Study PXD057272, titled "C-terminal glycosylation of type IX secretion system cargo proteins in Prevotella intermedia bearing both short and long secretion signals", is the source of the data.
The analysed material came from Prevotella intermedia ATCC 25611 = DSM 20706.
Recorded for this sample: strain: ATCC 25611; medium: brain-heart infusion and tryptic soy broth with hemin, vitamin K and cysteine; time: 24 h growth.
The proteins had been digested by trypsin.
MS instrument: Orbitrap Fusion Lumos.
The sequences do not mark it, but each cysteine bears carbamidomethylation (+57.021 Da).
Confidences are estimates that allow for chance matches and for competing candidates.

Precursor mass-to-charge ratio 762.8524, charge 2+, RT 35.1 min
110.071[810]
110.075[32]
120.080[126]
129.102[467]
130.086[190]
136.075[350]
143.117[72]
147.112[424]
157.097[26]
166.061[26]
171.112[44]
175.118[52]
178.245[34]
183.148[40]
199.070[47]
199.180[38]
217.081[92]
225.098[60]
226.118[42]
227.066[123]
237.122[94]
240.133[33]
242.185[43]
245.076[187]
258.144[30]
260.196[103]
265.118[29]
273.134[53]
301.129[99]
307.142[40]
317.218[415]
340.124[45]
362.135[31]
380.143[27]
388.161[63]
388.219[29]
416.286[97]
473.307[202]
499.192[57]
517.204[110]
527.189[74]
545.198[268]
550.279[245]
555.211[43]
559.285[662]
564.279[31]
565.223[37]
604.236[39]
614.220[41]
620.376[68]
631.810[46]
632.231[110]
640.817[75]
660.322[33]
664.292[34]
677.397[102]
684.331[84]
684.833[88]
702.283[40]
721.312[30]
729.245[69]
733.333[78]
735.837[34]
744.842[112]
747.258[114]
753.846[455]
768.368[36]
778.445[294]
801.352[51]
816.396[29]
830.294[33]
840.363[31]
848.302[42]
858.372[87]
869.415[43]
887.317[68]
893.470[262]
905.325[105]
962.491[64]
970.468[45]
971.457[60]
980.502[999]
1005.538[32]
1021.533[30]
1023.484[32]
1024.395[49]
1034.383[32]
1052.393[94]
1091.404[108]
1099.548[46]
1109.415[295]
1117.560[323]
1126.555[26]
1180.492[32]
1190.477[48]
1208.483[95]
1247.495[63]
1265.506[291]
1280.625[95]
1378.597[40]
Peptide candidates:
* (ac)-DSYHSDTGFGVGIK, 75%
Precursor neutral mass: 1523.690 Da
Fragment matches:
147.112	y1
260.196	y2
317.218	y3
416.286	y4
473.307	y5
620.376	y6
677.397	y7
778.445	y8
893.470	y9
980.502	y10
1117.560	y11
559.285	y11²⁺
1280.625	y12
640.817	y12²⁺
684.331	y13²⁺
245.076	b2
545.198	b4
632.231	b5
747.258	b6
848.302	b7
905.325	b8
1052.393	b9
1109.415	b10
555.211	b10²⁺
1208.483	b11
1265.506	b12
1378.597	b13
129.102	y1-H2O
130.086	y1-NH3
242.185	y2-H2O
962.491	y10-H2O
1099.548	y11-H2O
550.279	y11-H2O²⁺
631.810	y12-H2O²⁺
227.066	b2-H2O
527.189	b4-H2O
614.220	b5-H2O
729.245	b6-H2O
830.294	b7-H2O
887.317	b8-H2O
1034.383	b9-H2O
1091.404	b10-H2O
1190.477	b11-H2O
1247.495	b12-H2O
217.081	a2
380.143	a3
517.204	a4
604.236	a5
1024.395	a9
1180.492	a11
753.846	precursor-H2O²⁺
143.117	int GI-CO
157.097	int GV
171.112	int GI
225.098	int HS
273.134	int YH-CO
301.129	int YH
340.124	int HSD
388.161	int SYH
110.071	imm(H)
120.080	imm(F)
136.075	imm(Y)
684.833	y13²⁺ isotope